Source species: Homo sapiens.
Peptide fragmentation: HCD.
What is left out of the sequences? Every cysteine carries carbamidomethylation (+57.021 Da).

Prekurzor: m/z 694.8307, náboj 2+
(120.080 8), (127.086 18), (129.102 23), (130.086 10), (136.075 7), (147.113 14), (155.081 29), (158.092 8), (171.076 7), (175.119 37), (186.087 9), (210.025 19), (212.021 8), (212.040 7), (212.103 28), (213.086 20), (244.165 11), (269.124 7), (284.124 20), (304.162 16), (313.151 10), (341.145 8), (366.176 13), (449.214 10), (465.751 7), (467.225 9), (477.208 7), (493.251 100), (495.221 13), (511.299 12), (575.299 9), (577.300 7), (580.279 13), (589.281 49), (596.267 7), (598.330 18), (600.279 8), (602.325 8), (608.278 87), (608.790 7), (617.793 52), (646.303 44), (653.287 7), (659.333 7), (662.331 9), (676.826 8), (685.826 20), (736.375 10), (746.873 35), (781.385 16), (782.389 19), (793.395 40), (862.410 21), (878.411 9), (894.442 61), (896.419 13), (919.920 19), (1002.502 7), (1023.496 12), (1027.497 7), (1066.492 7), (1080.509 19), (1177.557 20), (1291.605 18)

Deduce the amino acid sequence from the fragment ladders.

Precursor neutral mass is 1387.647 Da (m/z 694.8307, charge state 2+).

y ions: C-terminus first, starting mass water plus a proton (19.018):
y1 175.119: +156.101 = R
y? 493.251: +318.132 = unidentified residues
y? 608.278: +115.027 = a mass that would fit D
y? 736.375: +128.097 = K
y? 793.395: +57.020 = G
y? 894.442: +101.047 = T
y? 1080.509: +186.067 = possibly W, or A + D, or E + G
y? 1177.557: +97.048 = P
y? 1291.605: +114.048 = a mass that would fit N, or G + G
From the last y ion to the whole peptide (MH+): 97.05 = P

b series, reading in from the N-terminus, initial value a proton (1.007):
b2 155.081: +154.074 = possibly G + P
b3 212.103: +57.022 = G
b5 366.176: +154.073 = possibly G + P
b6 495.221: +129.045 = E
b7 596.267: +101.046 = T
b8 653.287: +57.020 = G
b9 781.385: +128.098 = K
b10 896.419: +115.034 = a mass that would fit D

Joining the ladders at b 155.081 and y 1291.605: 57.02 = G
Joining the ladders at b 366.176 and y 1080.509: 57.02 = G

These singly charged ions give only part of the sequence: PGGPGETGK[gap 115.034][gap 318.132]R.

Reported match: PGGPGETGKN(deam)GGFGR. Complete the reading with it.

115.034: N(deam), 115.027 by calculation
318.132: GGFG, 318.133 by calculation
Calculated mass 1387.648 Da; observed 1387.647 Da.

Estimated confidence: secure, 99%
Ion assignments: 120.080 [imm. F], 127.086 [a2], 155.081 [b2], 158.092 [y1-17], 175.119 [y1], 212.103 [b3], 269.124 [GGPG internal], 284.124 [PGE internal], 341.145 [GPGE internal], 366.176 [b5], 467.225 [a6], 477.208 [b6-18], 493.251 [y5], 495.221 [b6], 580.279 [y12-18^2+], 589.281 [y12^2+], 596.267 [b7], 608.278 [y6], 608.790 [y13-18^2+], 617.793 [y13^2+], 646.303 [y14^2+], 653.287 [b8], 685.826 [parent-18^2+], 736.375 [y7], 781.385 [b9], 793.395 [y8], 894.442 [y9], 896.419 [b10], 1080.509 [y11], 1177.557 [y12], 1291.605 [y14]